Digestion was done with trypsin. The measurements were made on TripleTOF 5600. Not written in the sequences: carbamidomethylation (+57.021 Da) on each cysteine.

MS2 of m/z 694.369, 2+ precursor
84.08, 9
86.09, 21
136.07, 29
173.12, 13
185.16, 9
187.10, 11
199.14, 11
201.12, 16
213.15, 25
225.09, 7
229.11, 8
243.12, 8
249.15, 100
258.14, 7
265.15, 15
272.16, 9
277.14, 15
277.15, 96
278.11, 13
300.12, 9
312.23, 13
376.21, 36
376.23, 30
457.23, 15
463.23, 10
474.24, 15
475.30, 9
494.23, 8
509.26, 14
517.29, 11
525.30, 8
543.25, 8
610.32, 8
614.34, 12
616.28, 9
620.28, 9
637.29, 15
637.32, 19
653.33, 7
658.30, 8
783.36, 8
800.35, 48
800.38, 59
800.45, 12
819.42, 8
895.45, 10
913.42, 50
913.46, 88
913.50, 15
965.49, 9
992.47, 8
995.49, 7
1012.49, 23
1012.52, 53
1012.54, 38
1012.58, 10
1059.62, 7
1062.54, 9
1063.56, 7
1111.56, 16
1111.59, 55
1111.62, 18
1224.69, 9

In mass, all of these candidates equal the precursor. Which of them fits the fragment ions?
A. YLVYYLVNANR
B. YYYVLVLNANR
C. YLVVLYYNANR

Option C, YLVVLYYNANR.

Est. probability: 0.99
Marked peaks:
y4: 474.24
y5: 637.32
y6: 800.38
y7: 913.46
y7²⁺: 457.23
y8: 1012.52
y9: 1111.59
y10: 1224.69
b2: 277.15
b3: 376.23
b4: 475.30
y5-NH3: 620.28
y6-NH3: 783.36
y8-NH3: 995.49